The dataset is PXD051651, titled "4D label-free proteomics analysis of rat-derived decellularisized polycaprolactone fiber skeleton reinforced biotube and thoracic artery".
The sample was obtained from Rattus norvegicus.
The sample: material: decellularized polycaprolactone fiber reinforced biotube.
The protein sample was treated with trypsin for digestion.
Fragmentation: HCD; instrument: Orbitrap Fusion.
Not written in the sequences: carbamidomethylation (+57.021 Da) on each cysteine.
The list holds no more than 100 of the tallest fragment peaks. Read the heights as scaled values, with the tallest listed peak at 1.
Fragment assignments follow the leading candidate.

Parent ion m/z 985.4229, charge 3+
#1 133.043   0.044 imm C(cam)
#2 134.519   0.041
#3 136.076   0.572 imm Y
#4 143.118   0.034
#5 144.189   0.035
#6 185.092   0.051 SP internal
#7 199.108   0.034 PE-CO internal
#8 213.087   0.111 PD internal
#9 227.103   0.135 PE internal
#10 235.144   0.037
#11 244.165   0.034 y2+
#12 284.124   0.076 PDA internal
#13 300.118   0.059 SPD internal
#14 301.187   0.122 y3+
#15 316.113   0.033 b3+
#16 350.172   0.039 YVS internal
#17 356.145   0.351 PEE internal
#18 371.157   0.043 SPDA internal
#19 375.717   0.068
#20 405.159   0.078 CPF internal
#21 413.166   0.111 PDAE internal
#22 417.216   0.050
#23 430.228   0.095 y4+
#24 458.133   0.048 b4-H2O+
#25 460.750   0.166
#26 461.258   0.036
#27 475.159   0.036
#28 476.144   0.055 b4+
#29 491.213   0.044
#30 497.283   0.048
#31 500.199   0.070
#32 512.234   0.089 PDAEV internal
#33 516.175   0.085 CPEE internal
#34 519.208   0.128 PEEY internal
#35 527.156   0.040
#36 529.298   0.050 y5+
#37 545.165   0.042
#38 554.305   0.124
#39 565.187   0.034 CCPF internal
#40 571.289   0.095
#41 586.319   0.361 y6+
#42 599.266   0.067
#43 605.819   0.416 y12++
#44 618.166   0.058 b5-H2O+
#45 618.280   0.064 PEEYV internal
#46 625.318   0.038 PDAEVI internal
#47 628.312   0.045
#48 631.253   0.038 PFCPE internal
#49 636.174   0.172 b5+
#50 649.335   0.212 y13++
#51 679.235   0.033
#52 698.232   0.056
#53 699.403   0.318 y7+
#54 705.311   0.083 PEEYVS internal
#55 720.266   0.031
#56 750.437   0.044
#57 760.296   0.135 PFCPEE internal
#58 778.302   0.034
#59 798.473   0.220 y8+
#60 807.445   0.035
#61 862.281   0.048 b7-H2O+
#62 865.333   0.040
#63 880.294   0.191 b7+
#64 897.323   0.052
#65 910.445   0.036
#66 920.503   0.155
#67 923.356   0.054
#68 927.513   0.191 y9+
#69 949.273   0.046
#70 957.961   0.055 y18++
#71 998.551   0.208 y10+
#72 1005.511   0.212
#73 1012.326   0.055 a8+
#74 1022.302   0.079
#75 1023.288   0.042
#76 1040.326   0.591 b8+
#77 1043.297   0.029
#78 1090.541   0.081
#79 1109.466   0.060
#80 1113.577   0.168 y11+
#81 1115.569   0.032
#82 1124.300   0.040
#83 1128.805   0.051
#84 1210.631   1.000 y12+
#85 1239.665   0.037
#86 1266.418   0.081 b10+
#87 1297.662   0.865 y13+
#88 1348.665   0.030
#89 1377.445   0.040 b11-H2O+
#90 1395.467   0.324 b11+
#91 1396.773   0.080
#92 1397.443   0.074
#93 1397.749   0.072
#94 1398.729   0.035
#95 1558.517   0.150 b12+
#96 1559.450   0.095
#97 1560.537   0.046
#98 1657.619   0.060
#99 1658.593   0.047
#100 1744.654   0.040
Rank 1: EGECCPFCPEEYVSPDAEVIGVEGPK
Certainty: 99%
Mods: only the fixed ones; Intensity explained: 74%; Cleavages seen: 20 of 25; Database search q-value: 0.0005; From protein: Collagen alpha-1(I) chain (Col1a1, P02454); Residues: 79-104; Measured neutral mass: 2953.247 Da; Residues whose order the peaks leave open: E1-E3, P6-F7, P9-E10, P25-K26